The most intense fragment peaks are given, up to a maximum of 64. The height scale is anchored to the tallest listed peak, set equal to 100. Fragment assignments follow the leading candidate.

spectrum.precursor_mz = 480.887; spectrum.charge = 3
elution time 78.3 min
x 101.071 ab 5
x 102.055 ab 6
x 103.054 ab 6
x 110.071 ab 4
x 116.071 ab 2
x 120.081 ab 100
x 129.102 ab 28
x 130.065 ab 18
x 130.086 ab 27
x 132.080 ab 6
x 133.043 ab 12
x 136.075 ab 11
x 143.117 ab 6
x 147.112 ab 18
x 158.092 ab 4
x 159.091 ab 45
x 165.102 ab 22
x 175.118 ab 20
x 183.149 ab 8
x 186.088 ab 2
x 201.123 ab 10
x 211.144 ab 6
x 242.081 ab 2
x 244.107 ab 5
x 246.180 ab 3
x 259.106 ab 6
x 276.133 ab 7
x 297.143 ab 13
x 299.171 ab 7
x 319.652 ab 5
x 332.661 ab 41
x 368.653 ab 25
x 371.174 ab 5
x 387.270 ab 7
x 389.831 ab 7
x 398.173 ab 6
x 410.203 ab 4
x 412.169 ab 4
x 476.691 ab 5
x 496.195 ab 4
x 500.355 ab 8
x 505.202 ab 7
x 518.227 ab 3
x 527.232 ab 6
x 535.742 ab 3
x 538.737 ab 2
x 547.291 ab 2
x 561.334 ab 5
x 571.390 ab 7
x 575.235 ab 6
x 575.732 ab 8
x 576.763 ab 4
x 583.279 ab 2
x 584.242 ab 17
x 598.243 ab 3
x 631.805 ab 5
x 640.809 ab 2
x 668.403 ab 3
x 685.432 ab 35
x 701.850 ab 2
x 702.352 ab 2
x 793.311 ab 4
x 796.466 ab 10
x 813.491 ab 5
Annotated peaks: y1 +K (147.112), y2 +V (246.180), y9++ (535.742), y11++ +PL (640.809), b3 +C(cam)PL (371.174), y1-H2O (129.102), y1-NH3 (130.086), y9-NH3++ (527.232), y10-H2O++ (583.279), y11-H2O++ (631.805), a1 (133.043), E immonium (102.055), W immonium (159.091)
Proposed sequence: C(cam)PLLVDSEGWVK plus a calcium ion in place of two protons (+37.947 Da), site not determined
Chance of being right: 0.40

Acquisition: Organisms in this study: Mycobacterium tuberculosis and Homo sapiens. Proteomic survey of sputum and blood plasma from people with active tuberculosis, latent tuberculosis and healthy individuals, aiming to find biomarkers that distinguish infection outcomes. Conditions of this sample: extract: FASP tryptic digest. Digestion: trypsin. Instrument and fragmentation method: Q Exactive, HCD.